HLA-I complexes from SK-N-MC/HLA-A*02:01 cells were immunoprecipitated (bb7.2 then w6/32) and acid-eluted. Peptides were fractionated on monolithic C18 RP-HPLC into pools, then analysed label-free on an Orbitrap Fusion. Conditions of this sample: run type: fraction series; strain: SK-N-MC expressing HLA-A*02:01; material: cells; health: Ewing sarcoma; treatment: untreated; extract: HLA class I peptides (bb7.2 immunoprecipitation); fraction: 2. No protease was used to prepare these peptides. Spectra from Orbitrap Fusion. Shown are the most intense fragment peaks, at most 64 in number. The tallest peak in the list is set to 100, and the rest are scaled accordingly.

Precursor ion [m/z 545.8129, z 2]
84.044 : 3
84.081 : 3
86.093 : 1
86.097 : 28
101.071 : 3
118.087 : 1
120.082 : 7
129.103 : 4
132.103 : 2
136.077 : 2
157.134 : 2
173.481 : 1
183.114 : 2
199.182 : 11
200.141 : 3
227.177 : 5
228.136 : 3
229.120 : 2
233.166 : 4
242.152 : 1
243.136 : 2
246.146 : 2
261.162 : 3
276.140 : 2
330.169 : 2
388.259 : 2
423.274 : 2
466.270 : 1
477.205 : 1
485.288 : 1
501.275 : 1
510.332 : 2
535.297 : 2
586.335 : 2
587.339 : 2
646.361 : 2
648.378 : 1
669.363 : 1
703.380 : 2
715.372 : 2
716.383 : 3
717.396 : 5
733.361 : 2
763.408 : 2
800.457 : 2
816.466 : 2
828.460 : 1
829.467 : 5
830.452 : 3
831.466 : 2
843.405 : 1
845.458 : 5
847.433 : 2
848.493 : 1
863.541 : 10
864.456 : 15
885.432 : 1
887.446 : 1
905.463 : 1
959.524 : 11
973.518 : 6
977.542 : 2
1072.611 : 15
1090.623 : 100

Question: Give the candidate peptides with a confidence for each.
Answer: LLTDIM[Oxidation]KQL
Probability: 0.99

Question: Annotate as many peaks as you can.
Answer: 132.103 y1, 388.259 y3, 535.297 y4, 648.378 y5, 763.408 y6, 864.456 y7, 977.542 y8, 227.177 b2, 703.380 b6, 831.466 b7, 959.524 b8, 242.152 y2-H2O, 243.136 y2-NH3, 800.457 y7-CH4SO, 847.433 y7-NH3, 199.182 a2, 1090.623 precursor, 330.169 int(LTD), 477.205 int(TDIM[Oxidation]), 84.044 Imm-Q-NH3, 84.081 Imm-K-NH3, 86.097 Imm-L/I, 101.071 Imm-Q